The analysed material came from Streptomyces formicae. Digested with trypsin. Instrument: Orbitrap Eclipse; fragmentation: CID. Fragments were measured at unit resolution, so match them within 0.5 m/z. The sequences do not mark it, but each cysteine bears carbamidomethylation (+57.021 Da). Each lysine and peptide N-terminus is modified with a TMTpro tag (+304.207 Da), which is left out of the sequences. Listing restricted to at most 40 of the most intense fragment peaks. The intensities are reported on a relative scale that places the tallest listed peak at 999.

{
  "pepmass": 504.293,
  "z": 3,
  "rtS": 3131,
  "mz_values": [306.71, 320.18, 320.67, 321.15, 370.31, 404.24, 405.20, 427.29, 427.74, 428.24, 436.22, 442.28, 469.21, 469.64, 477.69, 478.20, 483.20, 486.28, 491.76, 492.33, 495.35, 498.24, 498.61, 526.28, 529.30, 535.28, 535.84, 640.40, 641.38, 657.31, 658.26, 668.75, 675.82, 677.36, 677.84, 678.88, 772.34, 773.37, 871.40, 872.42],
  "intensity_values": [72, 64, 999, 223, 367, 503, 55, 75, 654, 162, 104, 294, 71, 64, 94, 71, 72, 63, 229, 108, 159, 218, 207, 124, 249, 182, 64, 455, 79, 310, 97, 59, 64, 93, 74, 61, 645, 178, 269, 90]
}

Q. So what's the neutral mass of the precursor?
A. (m/z − 1.00728) × 3 = 1509.857 Da.

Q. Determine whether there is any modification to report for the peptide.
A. No.

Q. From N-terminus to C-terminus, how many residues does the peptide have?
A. Residue count: 11.

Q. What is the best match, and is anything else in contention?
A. VVHVDQSPIGR
Estimated confidence: firm
Lower-ranked matches: none

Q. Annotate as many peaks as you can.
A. y6-H2O(2+) = 320.18 | b3(2+) = 320.67 | b4(2+) = 370.31 | b1 = 404.24 | b1 13C = 405.20 | y8-H2O(2+) = 427.29 | b5(2+) = 427.74 | y8(2+) = 436.22 | y4 = 442.28 | b6(2+) = 491.76 | precursor-H2O(3+) = 498.24 | b7-H2O(2+) = 526.28 | y5 = 529.30 | b7(2+) = 535.28 | b3 or b9(2+) = 640.40 | y6 = 657.31 | y6 13C = 658.26 | b10(2+) = 668.75 | y7 = 772.34 | y7 13C = 773.37 | y8 = 871.40 | y8 13C = 872.42

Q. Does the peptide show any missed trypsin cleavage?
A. Missed sites: 0.